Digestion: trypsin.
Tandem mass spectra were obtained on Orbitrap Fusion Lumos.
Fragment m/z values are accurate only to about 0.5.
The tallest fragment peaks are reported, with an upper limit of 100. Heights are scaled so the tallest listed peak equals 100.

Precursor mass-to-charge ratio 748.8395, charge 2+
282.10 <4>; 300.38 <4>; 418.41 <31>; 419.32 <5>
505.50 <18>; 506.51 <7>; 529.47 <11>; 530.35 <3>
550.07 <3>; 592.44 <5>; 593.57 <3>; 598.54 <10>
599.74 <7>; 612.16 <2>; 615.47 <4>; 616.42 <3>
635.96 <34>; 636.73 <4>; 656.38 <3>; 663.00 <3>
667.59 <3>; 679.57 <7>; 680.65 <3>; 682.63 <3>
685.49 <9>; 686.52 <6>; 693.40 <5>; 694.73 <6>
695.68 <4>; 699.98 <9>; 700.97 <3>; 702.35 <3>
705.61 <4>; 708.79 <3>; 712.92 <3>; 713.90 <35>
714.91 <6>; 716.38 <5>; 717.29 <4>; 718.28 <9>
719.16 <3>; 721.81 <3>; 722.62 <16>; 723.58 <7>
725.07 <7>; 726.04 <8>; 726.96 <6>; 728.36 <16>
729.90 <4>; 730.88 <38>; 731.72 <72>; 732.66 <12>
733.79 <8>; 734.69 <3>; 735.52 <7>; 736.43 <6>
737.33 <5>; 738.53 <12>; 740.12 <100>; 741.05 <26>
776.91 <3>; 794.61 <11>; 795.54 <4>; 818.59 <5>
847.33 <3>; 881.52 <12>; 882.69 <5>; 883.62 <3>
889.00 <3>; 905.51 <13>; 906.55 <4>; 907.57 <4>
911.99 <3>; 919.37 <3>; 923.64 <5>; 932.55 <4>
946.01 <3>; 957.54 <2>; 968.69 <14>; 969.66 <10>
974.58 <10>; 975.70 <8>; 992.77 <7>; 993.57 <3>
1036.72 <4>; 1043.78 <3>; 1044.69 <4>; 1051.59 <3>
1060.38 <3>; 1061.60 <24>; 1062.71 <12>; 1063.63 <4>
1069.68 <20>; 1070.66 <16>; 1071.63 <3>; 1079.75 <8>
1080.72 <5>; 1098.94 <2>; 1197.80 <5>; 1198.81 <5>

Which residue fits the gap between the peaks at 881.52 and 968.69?
A residue mass of 87.03, that of serine (S), matches the observed gap of 87.17.

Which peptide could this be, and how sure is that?
[Acetyl]-GSLQTSSDSSSPSSK - 99%

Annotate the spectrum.
b3: 300.38
y4: 418.41
y4 13C: 419.32
y5: 505.50
y5 13C: 506.51
b5: 529.47
b5 13C: 530.35
y6: 592.44
b6-H2O: 598.54
y7: 679.57
y7 13C: 680.65
b7-H2O: 685.49
p-H2O++: 740.12
y8: 794.61
y8 13C: 795.54
b8: 818.59
y9: 881.52
y9 13C: 882.69
b9: 905.51
b9 13C: 906.55
y10: 968.69
y10 13C: 969.66
b10-H2O: 974.58
b11-H2O: 1061.60
b11-H2O 13C: 1062.71
y11: 1069.68
y11 13C: 1070.66
b11: 1079.75
b11 13C: 1080.72
y12: 1197.80
y12 13C: 1198.81

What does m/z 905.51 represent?
What appears at m/z 905.51 is b9, namely the first 9 residues (GSLQTSSDS), charge 1+.

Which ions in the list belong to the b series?
b3, b5, b8, b9 and b11.